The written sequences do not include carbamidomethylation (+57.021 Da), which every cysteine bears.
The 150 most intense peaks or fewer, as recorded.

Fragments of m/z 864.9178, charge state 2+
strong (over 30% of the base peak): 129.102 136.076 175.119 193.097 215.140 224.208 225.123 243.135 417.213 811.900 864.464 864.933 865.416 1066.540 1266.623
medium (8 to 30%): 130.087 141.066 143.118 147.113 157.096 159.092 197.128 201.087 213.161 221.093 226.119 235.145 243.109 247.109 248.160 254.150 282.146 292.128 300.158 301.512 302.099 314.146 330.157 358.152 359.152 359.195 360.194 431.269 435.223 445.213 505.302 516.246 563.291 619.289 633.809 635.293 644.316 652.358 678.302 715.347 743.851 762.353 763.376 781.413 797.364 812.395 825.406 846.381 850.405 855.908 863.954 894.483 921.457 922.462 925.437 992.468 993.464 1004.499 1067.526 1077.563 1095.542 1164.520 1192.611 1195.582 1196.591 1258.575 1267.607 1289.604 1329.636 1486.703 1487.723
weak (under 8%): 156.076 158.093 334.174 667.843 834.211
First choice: ELGYAEGDIEFKETK [strong, 90%]
Modifications: none
Monoisotopic mass: 1727.8254 Da
Cleavages seen: 11 of 14
Observed mass: 1727.821 Da
Fragment matches: y1 147.113 | y2 248.160 | y4 505.302 | y5 652.358 | y6 781.413 | y7 894.483 | y9 1066.540 | y10 1195.582 | y11 1266.623 | y11^2 633.809 | y12^2 715.347 | y13 1486.703 | y13^2 743.851 | b2 243.135 | b3 300.158 | y1-H2O 129.102 | y1-NH3 130.087 | y3-H2O 359.195 | b2-H2O 225.123 | b3-H2O 282.146 | b4-H2O 445.213 | b5-H2O 516.246 | a2 215.140 | prec-H2O^2 855.908 | GYA internal 292.128 | EGD internal 302.099 | LGY internal 334.174 | imm(Y) 136.076 | y10+i 1196.591

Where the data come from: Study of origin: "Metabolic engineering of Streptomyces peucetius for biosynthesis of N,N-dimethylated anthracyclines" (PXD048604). Sample from Streptomyces peucetius subsp. caesius. Cleaved with trypsin. The fragmentation method was HCD, and the measurements were made on Q Exactive HF.